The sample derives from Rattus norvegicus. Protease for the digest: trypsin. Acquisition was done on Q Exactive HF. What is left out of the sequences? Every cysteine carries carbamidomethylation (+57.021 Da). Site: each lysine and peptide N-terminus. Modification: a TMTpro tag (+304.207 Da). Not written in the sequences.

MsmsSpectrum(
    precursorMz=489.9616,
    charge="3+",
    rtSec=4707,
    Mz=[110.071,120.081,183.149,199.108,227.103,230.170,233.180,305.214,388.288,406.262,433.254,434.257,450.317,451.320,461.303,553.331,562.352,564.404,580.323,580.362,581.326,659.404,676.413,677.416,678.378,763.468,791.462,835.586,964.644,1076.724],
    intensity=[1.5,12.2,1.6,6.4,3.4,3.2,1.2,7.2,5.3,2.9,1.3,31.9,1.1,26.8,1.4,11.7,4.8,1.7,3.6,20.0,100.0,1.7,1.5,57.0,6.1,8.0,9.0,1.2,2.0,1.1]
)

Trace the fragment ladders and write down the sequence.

The precursor has m/z 489.9616 and charge 3+, which gives a neutral mass of 1466.863 Da.

From the C-terminus, the y series, with water plus one proton (19.018) as its origin:
y1 451.320: +432.302 = K(+304.21)
y2 580.362: +129.042 = E
y3 677.416: +97.054 = P
Subtract the last y ion from the whole peptide (MH+): 790.45 = an open gap

b ladder from the N-terminus, baseline proton = 1.007:
b1 434.257: +433.250 = E with the terminal +304.21
b2 581.326: +147.069 = F
b3 678.378: +97.052 = P
b4 791.462: +113.084 = L/I
Spacing between the final b ion and MH+ minus water: 658.40 = an open gap

The peptide that matches is EFPLPEK, with a calculated mass of 1466.863 Da. The steps do not tell L from I, so the letters chosen there are not shown by the ladders.

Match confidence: firm, 99%
Fragment annotation:
  451.32 y1
  580.36 y2
  677.42 y3
  434.26 b1
  581.33 b2
  678.38 b3
  791.46 b4
  562.35 y2-18
  659.40 y3-18
  406.26 a1
  553.33 a2
  763.47 a4
  199.11 int. PE-28
  227.10 int. PE
  120.08 imm(F)
  305.21 whole tag